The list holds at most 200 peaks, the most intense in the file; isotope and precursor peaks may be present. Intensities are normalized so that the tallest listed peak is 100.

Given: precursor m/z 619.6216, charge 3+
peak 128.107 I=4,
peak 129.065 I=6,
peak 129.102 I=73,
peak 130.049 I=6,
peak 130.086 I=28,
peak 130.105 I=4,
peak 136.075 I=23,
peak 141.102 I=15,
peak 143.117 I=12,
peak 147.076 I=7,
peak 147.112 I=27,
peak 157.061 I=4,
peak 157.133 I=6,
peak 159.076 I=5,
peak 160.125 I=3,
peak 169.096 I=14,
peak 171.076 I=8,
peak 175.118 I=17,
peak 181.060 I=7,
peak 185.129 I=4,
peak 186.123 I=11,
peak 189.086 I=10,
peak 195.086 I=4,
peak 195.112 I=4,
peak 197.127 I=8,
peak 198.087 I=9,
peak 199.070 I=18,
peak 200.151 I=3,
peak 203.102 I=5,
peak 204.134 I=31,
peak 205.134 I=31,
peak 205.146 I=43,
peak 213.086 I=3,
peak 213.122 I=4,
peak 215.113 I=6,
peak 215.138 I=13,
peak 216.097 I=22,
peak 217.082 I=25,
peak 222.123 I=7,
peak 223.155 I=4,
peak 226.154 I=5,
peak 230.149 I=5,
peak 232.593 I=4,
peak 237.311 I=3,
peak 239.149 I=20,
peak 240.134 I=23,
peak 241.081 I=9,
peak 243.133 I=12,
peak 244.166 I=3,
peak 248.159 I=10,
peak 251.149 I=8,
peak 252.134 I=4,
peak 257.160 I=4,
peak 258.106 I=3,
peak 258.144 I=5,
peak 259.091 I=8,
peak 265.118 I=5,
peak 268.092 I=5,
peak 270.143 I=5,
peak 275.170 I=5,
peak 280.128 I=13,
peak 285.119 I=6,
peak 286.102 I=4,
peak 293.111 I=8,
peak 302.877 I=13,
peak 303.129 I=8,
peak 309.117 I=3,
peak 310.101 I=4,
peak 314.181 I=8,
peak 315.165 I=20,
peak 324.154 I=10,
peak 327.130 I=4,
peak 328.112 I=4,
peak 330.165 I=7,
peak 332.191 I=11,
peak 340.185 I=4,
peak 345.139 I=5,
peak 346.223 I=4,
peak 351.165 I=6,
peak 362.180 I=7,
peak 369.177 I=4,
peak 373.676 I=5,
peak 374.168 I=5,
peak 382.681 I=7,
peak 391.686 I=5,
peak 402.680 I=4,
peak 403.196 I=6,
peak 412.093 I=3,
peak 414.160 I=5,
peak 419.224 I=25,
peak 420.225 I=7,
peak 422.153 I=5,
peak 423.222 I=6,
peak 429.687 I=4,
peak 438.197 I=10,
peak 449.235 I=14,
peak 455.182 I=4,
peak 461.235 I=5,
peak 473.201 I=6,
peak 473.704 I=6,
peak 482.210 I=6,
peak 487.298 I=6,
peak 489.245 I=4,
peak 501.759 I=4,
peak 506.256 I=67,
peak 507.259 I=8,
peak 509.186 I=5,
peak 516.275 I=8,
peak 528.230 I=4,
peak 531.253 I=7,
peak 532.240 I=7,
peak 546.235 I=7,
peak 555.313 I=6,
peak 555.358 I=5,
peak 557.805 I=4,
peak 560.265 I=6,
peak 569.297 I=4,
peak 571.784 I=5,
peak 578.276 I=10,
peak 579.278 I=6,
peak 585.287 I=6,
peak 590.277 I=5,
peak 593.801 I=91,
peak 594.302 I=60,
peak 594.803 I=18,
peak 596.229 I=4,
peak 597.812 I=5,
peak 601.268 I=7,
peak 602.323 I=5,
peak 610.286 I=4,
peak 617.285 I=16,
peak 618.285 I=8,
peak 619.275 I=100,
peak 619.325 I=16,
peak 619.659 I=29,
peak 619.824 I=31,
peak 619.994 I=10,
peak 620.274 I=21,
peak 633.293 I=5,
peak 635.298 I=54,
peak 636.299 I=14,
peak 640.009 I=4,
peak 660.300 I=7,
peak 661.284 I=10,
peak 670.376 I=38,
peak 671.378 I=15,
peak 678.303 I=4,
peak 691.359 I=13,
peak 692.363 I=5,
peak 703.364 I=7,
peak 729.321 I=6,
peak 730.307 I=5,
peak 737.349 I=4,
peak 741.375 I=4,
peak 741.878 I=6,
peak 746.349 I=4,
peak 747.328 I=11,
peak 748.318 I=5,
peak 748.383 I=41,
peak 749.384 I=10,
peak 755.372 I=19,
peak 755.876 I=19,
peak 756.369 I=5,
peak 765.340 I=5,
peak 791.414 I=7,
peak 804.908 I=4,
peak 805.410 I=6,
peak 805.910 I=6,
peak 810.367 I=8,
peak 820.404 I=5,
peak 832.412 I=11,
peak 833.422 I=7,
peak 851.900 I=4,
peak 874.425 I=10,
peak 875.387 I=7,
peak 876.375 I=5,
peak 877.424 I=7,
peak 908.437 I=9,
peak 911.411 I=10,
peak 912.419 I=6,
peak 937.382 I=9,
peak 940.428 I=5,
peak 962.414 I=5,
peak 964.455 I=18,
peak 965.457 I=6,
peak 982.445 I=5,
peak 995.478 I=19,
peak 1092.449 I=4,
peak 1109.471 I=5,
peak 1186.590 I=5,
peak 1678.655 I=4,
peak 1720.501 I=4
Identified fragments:
204.13,y1
332.19,y2
419.22,y3
506.26,y4
635.30,y5
748.38,y6
877.42,y7
964.46,y8
590.28,y10^2+
257.16,b2
678.30,b5
765.34,b6
1109.47,b9
186.12,y1-H2O
314.18,y2-H2O
315.17,y2-NH3
617.29,y5-H2O
239.15,b2-H2O
240.13,b2-NH3
403.20,b3-NH3
531.25,b4-H2O
532.24,b4-NH3
660.30,b5-H2O
661.28,b5-NH3
747.33,b6-H2O
748.32,b6-NH3
374.17,b6-H2O^2+
875.39,b7-H2O
876.38,b7-NH3
438.20,b7-H2O^2+
962.41,b8-H2O
482.21,b8-NH3^2+
1092.45,b9-NH3
546.24,b9-H2O^2+
737.35,a6
285.12,int. SQS-H2O
303.13,int. SQS
327.13,int. ESQ-H2O
330.17,int. SEL
345.14,int. ESQ
422.15,int. YEE
509.19,int. YEES
136.08,imm Y
420.23,y3 M+1
507.26,y4 M+1
618.29,y5-H2O M+1
636.30,y5 M+1
749.38,y6 M+1
965.46,y8 M+1
ID: QKYEESQSELESSQK[Carbamidomethyl]
Certainty: 0.50

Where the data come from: Taxonomy: Mus musculus. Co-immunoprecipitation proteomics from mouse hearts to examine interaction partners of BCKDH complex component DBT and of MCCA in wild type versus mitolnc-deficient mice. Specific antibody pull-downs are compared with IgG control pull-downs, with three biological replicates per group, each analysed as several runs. Conditions of this sample: genotype: wild type; treatment: anti-MCCA antibody pull-down. The enzyme used for digestion was trypsin. Fragment spectra were generated by HCD and measured on Q Exactive.